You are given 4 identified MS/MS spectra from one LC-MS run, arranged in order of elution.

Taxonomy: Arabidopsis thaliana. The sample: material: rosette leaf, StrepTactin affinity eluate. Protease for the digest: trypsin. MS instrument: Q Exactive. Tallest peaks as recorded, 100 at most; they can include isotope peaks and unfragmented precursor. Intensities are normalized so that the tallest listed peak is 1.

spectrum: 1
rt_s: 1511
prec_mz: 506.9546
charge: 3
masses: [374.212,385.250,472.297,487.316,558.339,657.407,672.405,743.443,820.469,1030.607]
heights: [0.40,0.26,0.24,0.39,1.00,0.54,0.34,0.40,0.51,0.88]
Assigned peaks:
- y3, 374.212
- y5, 558.339
- y6, 657.407
- y7, 820.469
- y9, 1030.607
Possible sequences:
* M(ox)VGGKPLYVALAQR (prob. 0.90)

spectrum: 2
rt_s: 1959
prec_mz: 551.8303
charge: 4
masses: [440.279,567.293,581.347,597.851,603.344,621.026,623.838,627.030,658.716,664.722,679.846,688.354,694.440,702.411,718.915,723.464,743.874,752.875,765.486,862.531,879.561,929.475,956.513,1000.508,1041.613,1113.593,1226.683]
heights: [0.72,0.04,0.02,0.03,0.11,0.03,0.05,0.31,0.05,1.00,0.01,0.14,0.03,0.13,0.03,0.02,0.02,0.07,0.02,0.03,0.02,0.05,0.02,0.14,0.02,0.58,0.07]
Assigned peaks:
- y8++, 440.279
- y5-NH3, 581.347
- y11++, 597.851
- y16+++, 603.344
- y17+++, 627.030
- y18+++, 664.722
- y6-NH3, 694.440
- y19+++, 702.411
- y13++, 718.915
- y7-NH3, 765.486
- y8-NH3, 862.531
- y8, 879.561
Possible sequences:
* VILATNRIESLDPALLRPGR (prob. 0.90)

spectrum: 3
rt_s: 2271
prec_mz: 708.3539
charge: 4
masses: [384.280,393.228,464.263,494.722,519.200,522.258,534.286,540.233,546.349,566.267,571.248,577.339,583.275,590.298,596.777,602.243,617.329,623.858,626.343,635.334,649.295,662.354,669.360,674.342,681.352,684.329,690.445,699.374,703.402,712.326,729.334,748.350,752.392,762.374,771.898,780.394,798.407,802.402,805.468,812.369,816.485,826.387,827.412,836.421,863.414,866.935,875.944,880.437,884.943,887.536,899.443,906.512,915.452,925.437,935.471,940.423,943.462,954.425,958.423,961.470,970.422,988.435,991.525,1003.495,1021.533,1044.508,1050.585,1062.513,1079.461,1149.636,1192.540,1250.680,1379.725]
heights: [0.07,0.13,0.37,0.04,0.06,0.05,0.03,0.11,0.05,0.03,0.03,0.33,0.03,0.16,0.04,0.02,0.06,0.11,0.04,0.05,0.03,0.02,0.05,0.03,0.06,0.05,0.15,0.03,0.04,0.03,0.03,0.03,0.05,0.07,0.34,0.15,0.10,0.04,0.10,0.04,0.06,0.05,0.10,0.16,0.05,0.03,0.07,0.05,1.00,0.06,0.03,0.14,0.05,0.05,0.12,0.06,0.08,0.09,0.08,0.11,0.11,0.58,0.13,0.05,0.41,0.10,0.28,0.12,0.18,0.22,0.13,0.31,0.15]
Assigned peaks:
- y3, 393.228
- y4, 464.263
- internal-YETK, 522.258
- b4, 534.286
- y5, 577.339
- y15+++, 590.298
- b5-H2O, 617.329
- b5, 635.334
- y12-H2O++, 681.352
- y6, 690.445
- internal-PEYETK, 748.350
- y13++, 771.898
- b6-H2O, 780.394
- b6, 798.407
- y7, 805.468
- y14-H2O++, 827.412
- y14++, 836.421
- y15-H2O++, 875.944
- y15++, 884.943
- y8, 906.512
- y16++, 935.471
- b7-H2O, 943.462
- b15-NH3++, 954.425
- b7, 961.470
- y9, 1021.533
- b8-H2O, 1044.508
- b8, 1062.513
- y10, 1149.636
- y11, 1250.680
- y12, 1379.725
Possible sequences:
* EYKLTYYTPEYETKDTDILAAFR (prob. 0.99)

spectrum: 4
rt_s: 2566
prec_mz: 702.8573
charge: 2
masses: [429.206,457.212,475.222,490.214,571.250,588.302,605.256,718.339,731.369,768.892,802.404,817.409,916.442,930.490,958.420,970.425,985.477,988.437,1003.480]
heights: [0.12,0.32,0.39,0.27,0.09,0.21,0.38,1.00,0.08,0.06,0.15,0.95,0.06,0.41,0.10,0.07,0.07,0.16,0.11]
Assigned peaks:
- b4-H2O, 457.212
- b4, 475.222
- b5, 588.302
- y5, 605.256
- y6, 718.339
- y7, 817.409
- y8, 930.490
Possible sequences:
* (pyro)-QISYLVLDEADR (prob. 0.90)